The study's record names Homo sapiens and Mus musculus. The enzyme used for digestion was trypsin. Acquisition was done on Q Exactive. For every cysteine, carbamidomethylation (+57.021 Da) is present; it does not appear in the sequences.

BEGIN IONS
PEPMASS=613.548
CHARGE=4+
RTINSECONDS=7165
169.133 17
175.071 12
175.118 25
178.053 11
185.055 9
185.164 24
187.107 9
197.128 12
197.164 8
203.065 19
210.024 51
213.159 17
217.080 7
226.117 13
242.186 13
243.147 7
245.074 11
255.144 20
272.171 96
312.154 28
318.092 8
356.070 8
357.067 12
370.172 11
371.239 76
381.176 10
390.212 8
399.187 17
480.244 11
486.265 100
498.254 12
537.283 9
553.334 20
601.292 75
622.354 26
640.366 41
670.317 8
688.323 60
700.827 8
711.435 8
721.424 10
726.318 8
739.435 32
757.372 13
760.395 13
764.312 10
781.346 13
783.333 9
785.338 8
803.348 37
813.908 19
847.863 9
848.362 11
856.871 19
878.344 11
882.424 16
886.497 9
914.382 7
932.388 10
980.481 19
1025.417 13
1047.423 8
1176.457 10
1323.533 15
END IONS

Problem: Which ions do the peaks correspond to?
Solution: y1 175.118, y2 272.171, y3 371.239, y4 486.265, y5 601.292, y6 688.323, y7 803.348, y8 932.388, y9 1047.423, y10 1176.457, y11 1323.533, y12^2+ 726.318, y13^2+ 783.333, y14^2+ 856.871, b2 242.186, b5 553.334, b6 640.366, b7 739.435, b8 886.497, b13^2+ 760.395, b15^2+ 882.424, y2-17 255.144, y6-18 670.317, y7-18 785.338, y8-18 914.382, y14-18^2+ 847.863, y14-17^2+ 848.362, b6-18 622.354, b7-18 721.424, a7 711.435, int(PV-28) 169.133, int(DS-28) 175.071, int(DS-18) 185.055, int(SV) 187.107, int(PV) 197.128, int(DS) 203.065, int(ED-28) 217.080, int(ED) 245.074, int(PVD) 312.154, int(DSD) 318.092, int(FNK) 390.212, int(PVDS) 399.187, int(PVDSV) 498.254, int(FNKF) 537.283

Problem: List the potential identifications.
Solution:
#1 KLPVDSVFNKFEDEDSDDVPR [99%]

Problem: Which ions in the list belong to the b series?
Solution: b2, b5, b6, b7, b8, b13 and b15.